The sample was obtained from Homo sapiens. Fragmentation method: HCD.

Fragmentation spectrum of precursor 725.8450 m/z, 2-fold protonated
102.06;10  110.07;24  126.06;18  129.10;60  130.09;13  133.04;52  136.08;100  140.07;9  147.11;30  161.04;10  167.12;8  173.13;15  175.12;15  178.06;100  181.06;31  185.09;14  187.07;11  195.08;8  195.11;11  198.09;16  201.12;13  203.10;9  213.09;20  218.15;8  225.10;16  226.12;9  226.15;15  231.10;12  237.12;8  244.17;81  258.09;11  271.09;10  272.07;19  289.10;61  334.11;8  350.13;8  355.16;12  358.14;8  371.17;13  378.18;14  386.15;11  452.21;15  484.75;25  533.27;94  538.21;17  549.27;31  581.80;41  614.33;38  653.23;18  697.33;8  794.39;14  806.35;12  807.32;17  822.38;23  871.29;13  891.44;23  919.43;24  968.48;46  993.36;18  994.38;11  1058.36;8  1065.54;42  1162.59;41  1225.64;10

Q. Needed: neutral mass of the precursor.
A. 1449.675 Da, from (m/z − 1.00728) × 2.

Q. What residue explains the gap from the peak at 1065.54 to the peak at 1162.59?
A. Observed 97.05, residue mass 97.05, matched to proline (P).

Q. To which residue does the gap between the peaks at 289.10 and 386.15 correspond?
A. It works out to 97.05, which fits proline (P) (residue mass 97.05).

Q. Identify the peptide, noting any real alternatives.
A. C(+57.02)QPPPQEPC(+57.02)IPK
Posterior probability: 99%

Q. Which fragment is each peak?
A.
102.06  Imm-E
129.10  y1-H2O
130.09  y1-NH3
133.04  a1
147.11  y1
226.15  y2-H2O
244.17  y2
271.09  b2-H2O
272.07  b2-NH3
289.10  b2
355.16  int. PQE
371.17  int. PC(+57.02)I
386.15  b3
452.21  int. PPQE
484.75  y8^2
533.27  y9^2
549.27  int. PPPQE
581.80  y10^2
614.33  y5
968.48  y8
1065.54  y9
1162.59  y10

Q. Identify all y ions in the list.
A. y1, y2, y5, y8, y9 and y10.

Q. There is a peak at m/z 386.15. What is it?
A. The identity of the m/z 386.15 peak is b3: the first 3 residues (CQP), charge 1+.

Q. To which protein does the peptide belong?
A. Cornifin-A (SPRR1A, P35321), residues 25 to 36; the same sequence is also encoded elsewhere (other genes: 1).